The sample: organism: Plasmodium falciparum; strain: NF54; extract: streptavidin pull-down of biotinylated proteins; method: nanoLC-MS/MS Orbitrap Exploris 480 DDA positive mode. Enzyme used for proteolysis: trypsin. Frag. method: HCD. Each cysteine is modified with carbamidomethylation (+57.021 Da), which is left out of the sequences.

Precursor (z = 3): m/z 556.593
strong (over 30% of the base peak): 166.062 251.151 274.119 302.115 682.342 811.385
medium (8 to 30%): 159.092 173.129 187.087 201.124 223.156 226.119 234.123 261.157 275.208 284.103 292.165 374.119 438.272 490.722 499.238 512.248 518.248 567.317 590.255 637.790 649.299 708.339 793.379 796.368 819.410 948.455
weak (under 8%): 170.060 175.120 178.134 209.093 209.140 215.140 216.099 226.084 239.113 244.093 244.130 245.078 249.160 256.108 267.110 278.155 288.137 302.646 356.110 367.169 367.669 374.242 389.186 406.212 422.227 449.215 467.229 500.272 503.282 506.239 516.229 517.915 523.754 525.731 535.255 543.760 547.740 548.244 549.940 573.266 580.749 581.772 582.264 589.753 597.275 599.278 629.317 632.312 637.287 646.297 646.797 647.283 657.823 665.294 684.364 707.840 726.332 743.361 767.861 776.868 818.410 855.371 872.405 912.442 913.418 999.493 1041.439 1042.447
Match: KEELENEFNEQMK
How sure: 0.90
Other contenders: none in contention
Calculated mass: 1666.7509 Da | Bonds covered: 8 of 12 | Precursor neutral mass: 1666.757 Da
Fragment assignments: 278.155 (y2) | 389.186 (y3-NH3) | 406.212 (y3) | 500.272 (b4) | 535.255 (y4) | 629.317 (b5) | 649.299 (y5) | 726.332 (b6-NH3) | 743.361 (b6) | 796.368 (y6) | 855.371 (b7-NH3) | 872.405 (b7)